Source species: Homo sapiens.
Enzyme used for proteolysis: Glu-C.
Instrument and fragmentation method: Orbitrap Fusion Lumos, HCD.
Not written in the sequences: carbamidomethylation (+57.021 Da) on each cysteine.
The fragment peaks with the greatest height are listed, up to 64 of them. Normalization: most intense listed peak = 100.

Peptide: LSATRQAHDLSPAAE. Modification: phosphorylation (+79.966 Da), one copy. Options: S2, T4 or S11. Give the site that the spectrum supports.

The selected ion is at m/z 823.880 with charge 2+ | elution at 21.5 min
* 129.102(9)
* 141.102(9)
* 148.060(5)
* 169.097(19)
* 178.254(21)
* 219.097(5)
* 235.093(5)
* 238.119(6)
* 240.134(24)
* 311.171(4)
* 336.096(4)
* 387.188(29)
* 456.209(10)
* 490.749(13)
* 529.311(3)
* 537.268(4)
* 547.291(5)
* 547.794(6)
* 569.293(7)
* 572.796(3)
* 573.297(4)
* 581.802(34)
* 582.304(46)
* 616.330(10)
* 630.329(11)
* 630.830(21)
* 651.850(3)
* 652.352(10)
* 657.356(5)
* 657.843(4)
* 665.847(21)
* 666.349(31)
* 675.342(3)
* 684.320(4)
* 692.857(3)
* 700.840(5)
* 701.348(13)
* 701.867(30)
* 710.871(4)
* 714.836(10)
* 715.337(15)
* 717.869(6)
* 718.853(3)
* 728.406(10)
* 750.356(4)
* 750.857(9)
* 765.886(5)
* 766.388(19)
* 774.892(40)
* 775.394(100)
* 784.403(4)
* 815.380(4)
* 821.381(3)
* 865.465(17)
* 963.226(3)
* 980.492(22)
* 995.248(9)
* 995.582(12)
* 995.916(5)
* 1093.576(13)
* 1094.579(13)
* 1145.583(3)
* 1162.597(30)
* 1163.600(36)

There is a fit between b(8) at 865.465, b(9) at 980.492 and b(10) at 1093.576 and S11, and none between b(8) at 865.465, b(9) at 980.492 and b(10) at 1093.576 and T4. Ion evidence (b(8) at 865.465, b(9) at 980.492 and b(10) at 1093.576) fits S11, not S2. The site is S11, and the peptide is written LSATRQAHDLS(+79.97)PAAE.

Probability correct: 0.99
Peak identities: 582.304 is b(11)-H3PO4^2 M+1, 774.892 is prec-H3PO4^2, 1163.600 is b(11)-H3PO4 M+1, 581.802 is b(11)-H3PO4^2, 666.349 is b(13)-H3PO4^2 M+1, 1162.597 is b(11)-H3PO4, 387.188 is y(4), 240.134 is internal PAA, 980.492 is b(9), 665.847 is b(13)-H3PO4^2, 865.465 is b(8), 715.337 is b(13)^2 M+1, 1094.579 is b(10) M+1, 1093.576 is b(10), 490.749 is b(9)^2, 630.329 is b(12)-H3PO4^2, 456.209 is y(5)-H3PO4, 728.406 is b(7), 714.836 is b(13)^2, 569.293 is y(6)-H3PO4, 547.794 is b(10)^2 M+1, 148.060 is y(1), 219.097 is y(2), 547.291 is b(10)^2, 336.096 is internal S(+79.97)PA, 750.356 is b(14)^2, 684.320 is y(7)-H3PO4, 821.381 is y(8)-H3PO4, 529.311 is b(5)